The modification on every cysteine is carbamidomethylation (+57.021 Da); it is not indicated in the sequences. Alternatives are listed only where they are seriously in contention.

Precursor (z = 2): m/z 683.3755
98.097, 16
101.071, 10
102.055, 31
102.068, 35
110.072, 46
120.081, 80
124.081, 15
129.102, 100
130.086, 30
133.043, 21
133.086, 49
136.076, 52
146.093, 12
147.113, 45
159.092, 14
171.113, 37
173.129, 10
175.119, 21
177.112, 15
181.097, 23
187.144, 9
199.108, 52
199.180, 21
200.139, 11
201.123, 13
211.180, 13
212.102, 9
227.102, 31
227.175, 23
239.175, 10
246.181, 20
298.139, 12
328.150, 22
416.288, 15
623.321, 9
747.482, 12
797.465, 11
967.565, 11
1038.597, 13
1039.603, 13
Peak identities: 147.113 = y1 +K, 246.181 = y2 +V, 416.288 = y4 +AV, 747.482 = y7 +FAI, 967.565 = y9 +GY, 1038.597 = y10 +A, 199.108 = b2 +TP, 328.150 = b3 +E, 129.102 = y1-H2O, 130.086 = y1-NH3, 181.097 = b2-H2O, 171.113 = a2, 227.102 = int. PE, 298.139 = int. PEA, 102.055 = immonium E, 120.081 = immonium F, 136.076 = immonium Y, 1039.603 = y10 13C
Peptide: TPEAGYFAIAVVK
Certainty: high, 99%
Modified residues: none
Calculated monoisotopic mass: 1364.7340 Da
Error: +1.8 ppm
Backbone bonds with an ion: 7 of 12
Protein match: Serotransferrin (TF, P02787)
Position in protein: 440-452
Neutral mass: 1364.736 Da
Order taken from the database: T1-P2, G5-Y6, F7-I9, A10-V11

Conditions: Organism: Homo sapiens. Experimental condition: strain: primary adipose-derived stem cells; medium: StemPro E8 serum- and albumin-free medium; time: 24 h preconditioning; method: nanoUPLC C18 reversed phase, Q Exactive Plus, positive mode, label-free. The fragmentation method was HCD.